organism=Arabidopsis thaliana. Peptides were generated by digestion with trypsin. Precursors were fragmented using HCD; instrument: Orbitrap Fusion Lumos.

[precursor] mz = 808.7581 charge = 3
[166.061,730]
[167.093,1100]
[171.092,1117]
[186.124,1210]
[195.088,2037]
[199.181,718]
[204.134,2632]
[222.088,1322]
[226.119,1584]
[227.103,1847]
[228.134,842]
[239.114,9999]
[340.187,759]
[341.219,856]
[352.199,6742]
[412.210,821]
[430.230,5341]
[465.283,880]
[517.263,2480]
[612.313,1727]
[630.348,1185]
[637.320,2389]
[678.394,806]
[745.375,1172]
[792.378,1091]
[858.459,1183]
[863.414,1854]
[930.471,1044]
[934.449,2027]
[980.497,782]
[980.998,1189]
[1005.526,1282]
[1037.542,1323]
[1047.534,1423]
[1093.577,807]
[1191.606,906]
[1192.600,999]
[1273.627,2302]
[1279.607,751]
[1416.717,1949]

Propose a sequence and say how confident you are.
THLINVSDKPQWFLDISPEGK [almost certain]

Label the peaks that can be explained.
y3^2+ 167.093, y2-H2O 186.124, y2 204.134, internal-PQ 226.119, internal-PE 227.103, internal-IN 228.134, b2 239.114, internal-LIN 341.219, b3 352.199, y4 430.230, b4 465.283, y5 517.263, y6 630.348, b6 678.394, y7 745.375, y8 858.459, y17^2+ 980.497, y17^2+ M+1 980.998, y9 1005.526, b18-H2O^2+ 1037.542, y19^2+ 1093.577, y10 1191.606, y10 M+1 1192.600, y12 1416.717

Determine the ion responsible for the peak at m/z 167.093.
The peak at m/z 167.093 belongs to y3^2+, i.e. the last 3 residues (EGK), charge 2+.

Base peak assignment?
The peak at m/z 239.114 is the ion b2, which here means the first 2 residues (TH), charge 1+.

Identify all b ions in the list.
b2, b3, b4 and b6.